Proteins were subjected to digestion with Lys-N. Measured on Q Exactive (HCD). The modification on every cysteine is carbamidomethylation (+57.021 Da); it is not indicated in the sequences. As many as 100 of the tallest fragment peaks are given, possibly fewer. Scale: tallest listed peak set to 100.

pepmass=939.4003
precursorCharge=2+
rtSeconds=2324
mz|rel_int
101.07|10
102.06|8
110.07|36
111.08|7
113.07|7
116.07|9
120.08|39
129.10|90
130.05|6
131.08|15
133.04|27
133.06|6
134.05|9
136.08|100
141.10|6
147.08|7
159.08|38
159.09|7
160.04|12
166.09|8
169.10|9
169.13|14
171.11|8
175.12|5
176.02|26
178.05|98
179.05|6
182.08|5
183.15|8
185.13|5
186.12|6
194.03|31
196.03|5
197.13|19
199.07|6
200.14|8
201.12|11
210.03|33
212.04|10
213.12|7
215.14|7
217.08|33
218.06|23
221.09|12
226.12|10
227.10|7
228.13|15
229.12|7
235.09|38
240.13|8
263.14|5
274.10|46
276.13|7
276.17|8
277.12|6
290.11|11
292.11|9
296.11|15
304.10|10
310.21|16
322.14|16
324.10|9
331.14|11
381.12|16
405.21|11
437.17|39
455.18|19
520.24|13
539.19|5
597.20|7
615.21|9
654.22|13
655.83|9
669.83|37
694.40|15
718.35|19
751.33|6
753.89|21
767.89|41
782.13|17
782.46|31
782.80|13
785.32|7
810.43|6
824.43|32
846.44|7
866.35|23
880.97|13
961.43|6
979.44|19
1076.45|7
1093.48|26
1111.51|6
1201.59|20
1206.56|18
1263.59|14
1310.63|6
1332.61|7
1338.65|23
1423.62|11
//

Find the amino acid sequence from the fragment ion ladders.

At charge 2+, a precursor m/z of 939.4003 gives a neutral mass of 1876.786 Da.

y ladder as read from the C-terminus, with water plus a proton (19.018) as the base:
y1 134.05: +115.03 = D
y2 235.09: +101.04 = T
y3 292.11: +57.02 = G
y4 455.18: +163.07 = Y
y5 615.21: +160.03 = C(+57.02)
y7 785.32: +170.11 = a mass that would fit A + V, or G + L/I
From: last y ion; to: whole peptide (MH+); difference: 1092.47 = a gap (residues unknown)

b fragments, read from the N-terminus, starting with one proton (1.007):
b2 276.17: +275.16 = a mass that would fit F + K
b3 405.21: +129.04 = E
b4 520.24: +115.03 = D
b 751.33: +231.09 = a gap (residues unknown)
b 866.35: +115.02 = D
b 979.44: +113.09 = L/I
b 1093.48: +114.04 = N
b 1206.56: +113.08 = L/I
b 1263.59: +57.03 = G
b 1423.62: +160.03 = C(+57.02)

The steps fix {275.16}ED{231.09}DLNLGCYGTD, where a mass stands for residues that they leave open. Mass does not tell L from I, so L stands for either.

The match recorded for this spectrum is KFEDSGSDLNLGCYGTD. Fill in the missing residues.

275.16 Da is KF, whose residues add up to 275.163.
231.09 Da is SGS, whose residues add up to 231.086.
The peptide's calculated mass is 1876.779 Da.

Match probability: 0.99
Fragment assignments: immonium E at 102.06; immonium F at 120.08; immonium C(cam) at 133.04; y1 at 134.05; immonium Y at 136.08; y2-H2O at 217.08; y2 at 235.09; y3-H2O at 274.10; b2 at 276.17; y3 at 292.11; int YGT at 322.14; int LGC at 331.14; int GCY at 381.12; b3 at 405.21; y4-H2O at 437.17; y4 at 455.18; b4 at 520.24; y5-H2O at 597.20; y5 at 615.21; y6-H2O at 654.22; b7 at 751.33; y7 at 785.32; b8 at 866.35; b9-H2O at 961.43; b9 at 979.44; b10-NH3 at 1076.45; b10 at 1093.48; b11 at 1206.56; b12 at 1263.59; b13 at 1423.62